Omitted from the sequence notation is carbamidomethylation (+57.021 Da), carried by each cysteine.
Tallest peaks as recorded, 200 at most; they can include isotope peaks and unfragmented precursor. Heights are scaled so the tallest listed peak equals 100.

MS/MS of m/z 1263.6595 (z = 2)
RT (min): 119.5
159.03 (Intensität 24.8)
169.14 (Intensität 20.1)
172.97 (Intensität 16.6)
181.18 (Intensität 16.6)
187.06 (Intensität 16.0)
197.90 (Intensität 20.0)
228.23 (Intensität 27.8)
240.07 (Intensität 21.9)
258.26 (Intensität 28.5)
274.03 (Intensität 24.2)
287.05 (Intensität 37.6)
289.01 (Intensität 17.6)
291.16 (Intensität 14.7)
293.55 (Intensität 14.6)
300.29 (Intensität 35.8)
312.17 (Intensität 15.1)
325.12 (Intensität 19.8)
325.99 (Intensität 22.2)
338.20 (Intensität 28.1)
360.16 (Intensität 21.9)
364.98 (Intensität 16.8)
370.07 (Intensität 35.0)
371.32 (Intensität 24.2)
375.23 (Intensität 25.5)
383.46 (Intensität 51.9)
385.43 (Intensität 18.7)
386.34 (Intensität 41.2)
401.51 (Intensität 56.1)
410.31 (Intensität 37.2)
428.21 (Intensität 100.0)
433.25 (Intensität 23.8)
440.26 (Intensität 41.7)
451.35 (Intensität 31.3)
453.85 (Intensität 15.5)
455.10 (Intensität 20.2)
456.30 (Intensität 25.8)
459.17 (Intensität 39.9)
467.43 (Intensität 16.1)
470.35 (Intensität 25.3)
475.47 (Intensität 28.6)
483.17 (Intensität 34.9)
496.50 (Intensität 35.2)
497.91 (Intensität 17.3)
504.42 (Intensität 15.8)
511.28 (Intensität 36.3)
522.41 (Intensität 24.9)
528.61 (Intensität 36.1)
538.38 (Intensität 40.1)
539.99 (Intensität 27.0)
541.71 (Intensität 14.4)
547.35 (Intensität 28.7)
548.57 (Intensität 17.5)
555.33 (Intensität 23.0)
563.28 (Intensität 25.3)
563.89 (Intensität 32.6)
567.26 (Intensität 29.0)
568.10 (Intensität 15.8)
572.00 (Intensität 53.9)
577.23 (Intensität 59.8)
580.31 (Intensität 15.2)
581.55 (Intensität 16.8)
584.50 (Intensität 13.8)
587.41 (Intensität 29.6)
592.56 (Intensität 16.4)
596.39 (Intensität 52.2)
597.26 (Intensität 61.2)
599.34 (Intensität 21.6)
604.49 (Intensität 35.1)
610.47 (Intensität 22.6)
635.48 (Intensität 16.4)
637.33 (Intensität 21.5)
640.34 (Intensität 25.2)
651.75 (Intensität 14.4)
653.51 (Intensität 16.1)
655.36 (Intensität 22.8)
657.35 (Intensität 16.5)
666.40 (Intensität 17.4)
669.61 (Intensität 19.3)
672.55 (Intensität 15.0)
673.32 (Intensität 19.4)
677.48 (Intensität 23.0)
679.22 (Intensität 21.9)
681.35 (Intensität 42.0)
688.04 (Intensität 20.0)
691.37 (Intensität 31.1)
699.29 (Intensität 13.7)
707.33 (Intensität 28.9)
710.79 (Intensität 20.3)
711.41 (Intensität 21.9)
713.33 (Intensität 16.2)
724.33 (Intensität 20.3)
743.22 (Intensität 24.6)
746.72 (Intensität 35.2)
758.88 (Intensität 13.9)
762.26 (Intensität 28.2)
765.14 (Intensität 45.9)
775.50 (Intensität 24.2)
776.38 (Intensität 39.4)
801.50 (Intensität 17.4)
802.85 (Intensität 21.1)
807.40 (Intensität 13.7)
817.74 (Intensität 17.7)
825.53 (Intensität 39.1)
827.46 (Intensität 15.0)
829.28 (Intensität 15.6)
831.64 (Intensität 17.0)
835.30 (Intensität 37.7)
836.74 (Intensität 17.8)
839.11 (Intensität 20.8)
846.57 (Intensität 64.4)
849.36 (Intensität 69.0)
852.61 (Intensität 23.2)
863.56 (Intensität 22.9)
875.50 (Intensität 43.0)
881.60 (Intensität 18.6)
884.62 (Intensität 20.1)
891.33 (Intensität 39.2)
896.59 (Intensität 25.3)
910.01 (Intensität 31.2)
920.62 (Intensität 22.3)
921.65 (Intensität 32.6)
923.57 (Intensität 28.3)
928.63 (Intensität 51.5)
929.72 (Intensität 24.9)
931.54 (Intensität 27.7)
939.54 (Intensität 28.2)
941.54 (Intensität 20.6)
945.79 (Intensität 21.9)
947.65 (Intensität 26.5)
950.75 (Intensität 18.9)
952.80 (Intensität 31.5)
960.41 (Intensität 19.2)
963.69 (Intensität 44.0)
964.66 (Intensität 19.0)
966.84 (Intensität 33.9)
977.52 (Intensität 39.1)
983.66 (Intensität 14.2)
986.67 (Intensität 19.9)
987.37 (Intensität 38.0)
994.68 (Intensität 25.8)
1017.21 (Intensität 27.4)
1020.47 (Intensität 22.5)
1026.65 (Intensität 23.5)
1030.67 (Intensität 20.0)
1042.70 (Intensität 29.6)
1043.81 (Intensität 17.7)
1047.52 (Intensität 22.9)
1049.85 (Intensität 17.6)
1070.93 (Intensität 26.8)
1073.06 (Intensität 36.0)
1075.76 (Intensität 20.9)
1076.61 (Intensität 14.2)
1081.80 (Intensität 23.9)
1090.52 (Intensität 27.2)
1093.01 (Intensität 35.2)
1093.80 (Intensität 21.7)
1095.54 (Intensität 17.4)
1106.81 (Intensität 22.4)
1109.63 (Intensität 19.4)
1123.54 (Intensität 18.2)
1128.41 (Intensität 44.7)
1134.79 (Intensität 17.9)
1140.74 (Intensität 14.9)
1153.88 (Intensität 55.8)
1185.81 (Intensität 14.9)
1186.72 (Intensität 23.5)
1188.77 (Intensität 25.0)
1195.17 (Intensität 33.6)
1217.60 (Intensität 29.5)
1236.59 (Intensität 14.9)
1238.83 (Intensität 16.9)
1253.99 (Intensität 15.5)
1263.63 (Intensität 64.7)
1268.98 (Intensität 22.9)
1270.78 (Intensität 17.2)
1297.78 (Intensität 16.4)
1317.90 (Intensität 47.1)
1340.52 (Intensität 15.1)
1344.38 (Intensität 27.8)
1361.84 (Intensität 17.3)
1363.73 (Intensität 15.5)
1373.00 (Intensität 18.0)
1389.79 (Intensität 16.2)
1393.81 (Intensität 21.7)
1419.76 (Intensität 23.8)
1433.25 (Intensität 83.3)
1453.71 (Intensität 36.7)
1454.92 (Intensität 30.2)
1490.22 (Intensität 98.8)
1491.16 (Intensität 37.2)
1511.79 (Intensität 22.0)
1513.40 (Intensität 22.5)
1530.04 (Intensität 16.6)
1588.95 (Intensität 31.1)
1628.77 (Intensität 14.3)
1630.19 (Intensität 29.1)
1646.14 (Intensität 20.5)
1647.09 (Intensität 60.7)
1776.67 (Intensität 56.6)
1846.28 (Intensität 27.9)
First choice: ADALFYTVGVGASAISQIAQTTDVK, probable
Mods: none | Precursor mass error: +1.2 ppm | Explained intensity: 11% | Bonds covered: 11 of 24 | Order not shown by the fragments: A1-D2, F5-Y6, T7-V8, S13-Q17, I18-A19, Q20-K25
Labelled peaks: y6 (691.37) | y8 (875.50) | y13 (1361.84) | y14 (1433.25) | y15 (1490.22) | y16 (1588.95) | y17 (1646.14) | y19 (1846.28) | b2 (187.06) | b3 (258.26) | b4 (371.32) | b8 (881.60) | b2-18 (169.14) | b8-18 (863.56) | b9-18 (920.62) | a6 (653.51) | b6 or y13^2+ (681.35) | y15 isotope (1491.16)

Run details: Proteolysis: trypsin. MS/MS fragmentation: HCD. Fragment m/z values are accurate only to about 0.5.